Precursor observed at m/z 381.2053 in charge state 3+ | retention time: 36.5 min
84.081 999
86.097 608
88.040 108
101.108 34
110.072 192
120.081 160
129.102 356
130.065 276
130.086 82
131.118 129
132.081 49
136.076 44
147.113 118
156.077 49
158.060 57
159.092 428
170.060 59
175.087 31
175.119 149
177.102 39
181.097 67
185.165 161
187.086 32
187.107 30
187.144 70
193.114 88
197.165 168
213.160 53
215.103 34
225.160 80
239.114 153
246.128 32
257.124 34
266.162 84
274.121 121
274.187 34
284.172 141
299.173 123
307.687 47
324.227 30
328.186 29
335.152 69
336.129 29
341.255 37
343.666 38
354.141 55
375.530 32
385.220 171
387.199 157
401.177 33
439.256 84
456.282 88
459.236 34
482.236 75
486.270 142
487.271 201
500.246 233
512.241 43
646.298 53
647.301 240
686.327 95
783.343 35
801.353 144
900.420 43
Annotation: immonium K-NH3 = 84.08, immonium L/I = 86.10, immonium D = 88.04, a1 = 101.11, immonium H = 110.07, y1-H2O = 129.10, y1-NH3 = 130.09, y1 = 147.11, immonium W = 159.09, y3++ = 193.11, b2-NH3 = 225.16, y2-H2O = 266.16, y2 = 284.17, b3-NH3 = 324.23, IVD internal = 328.19, y5-NH3++ = 335.15, DTH-H2O internal = 336.13, b3 = 341.26, y5++ = 343.67, DTH internal = 354.14, precursor-NH3+++ = 375.53, y3 = 385.22, y6++ = 401.18, b4-NH3 = 439.26, b4 = 456.28, y4-H2O = 482.24, y4 = 500.25, y5 = 686.33, y6-H2O = 783.34, y6 = 801.35, y7 = 900.42
Best hit: KIVDWDTHK - 99%
Mods: none; Calculated mass: 1140.5928 Da; Mass error: +1.1 ppm; Protein match: Dipeptidase (PBR_2039, D8DWK5); Location: 48-56; Taxon: Segatella baroniae; Neutral mass: 1140.594 Da

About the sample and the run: Origin (species): Segatella baroniae B14. The sample: strain: B14; material: cells; medium: M2-B. Digestion was done with trypsin. The fragmentation method was HCD, and the measurements were made on Q Exactive HF.